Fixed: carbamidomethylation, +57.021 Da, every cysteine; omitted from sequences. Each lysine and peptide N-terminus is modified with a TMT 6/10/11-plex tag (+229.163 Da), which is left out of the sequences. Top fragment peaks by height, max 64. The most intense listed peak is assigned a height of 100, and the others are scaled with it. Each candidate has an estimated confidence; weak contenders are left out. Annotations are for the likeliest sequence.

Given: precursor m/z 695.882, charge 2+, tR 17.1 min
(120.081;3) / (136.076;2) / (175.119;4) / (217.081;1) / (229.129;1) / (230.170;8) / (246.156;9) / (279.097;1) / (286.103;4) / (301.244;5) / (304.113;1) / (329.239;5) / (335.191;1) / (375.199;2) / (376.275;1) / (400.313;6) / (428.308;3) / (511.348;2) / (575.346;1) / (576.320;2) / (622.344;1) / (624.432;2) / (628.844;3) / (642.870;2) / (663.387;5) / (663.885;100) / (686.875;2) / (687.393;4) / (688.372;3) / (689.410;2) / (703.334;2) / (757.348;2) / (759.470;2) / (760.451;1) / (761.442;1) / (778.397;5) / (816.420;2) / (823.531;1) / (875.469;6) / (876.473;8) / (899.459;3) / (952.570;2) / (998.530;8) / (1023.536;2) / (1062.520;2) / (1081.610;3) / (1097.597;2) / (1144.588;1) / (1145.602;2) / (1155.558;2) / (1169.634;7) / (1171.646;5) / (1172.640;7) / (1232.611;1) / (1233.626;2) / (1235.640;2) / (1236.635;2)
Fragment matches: 175.119 y1, 229.129 y2-NH3, 230.170 intact tag, 246.156 y2, 301.244 a1, 329.239 b1, 375.199 y3, 400.313 a2, 428.308 b2, 511.348 b3-CH4SO, 575.346 b3, 624.432 b4-CH4SO, 663.885 prec-CH4SO++, 686.875 prec-H2O++, 703.334 y6, 759.470 b5, 816.420 y7, 899.459 y8-CH4SO, 952.570 b7-CH4SO, 998.530 y9-CH4SO, 1062.520 y9, 1081.610 b8-CH4SO, 1145.602 b8
Matches:
* VVM[Oxidation]LAQEEAR (99%)
Modifications: oxidation on M3
Backbone bonds with an ion: 8 of 9
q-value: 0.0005
From protein: Clp R domain-containing protein (CHLRE_43g760497v5, A0A2K3CMT5)
Species: Chlamydomonas reinhardtii

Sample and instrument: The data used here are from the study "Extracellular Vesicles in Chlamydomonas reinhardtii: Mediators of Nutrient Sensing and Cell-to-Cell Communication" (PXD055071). The origin of the sample is Chlamydomonas reinhardtii. Sample conditions: material: extracellular vesicles from culture medium. Digestion enzyme: trypsin. Spectra were recorded on Orbitrap Fusion using HCD fragmentation.